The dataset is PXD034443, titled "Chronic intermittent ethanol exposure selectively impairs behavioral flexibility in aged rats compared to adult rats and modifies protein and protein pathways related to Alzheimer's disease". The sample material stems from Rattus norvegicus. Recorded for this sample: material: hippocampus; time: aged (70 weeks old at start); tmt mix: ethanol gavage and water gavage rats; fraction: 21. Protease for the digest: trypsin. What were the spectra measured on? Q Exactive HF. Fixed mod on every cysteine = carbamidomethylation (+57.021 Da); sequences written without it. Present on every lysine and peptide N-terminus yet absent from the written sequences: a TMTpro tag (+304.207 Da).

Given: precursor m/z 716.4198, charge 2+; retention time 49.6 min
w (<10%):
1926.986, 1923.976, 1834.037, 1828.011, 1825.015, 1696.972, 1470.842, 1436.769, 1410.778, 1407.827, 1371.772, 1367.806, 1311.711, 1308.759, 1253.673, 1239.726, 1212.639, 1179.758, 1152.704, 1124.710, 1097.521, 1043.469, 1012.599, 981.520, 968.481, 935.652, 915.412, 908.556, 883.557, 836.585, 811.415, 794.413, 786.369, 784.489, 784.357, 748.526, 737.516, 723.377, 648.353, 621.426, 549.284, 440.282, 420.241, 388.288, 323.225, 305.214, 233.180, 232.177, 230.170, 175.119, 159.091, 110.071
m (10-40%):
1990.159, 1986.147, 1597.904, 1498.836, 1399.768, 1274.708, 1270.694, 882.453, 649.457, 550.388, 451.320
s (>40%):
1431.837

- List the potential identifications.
  #1 DEVYAVK, probability 0.99

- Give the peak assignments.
  305.214 intact tag, 420.241 b1, 451.320 y1, 549.284 b2, 550.388 y2, 621.426 y3, 648.353 b3, 784.489 y4, 811.415 b4, 882.453 b5, 883.557 y5, 981.520 b6, 1012.599 y6, 1431.837 precursor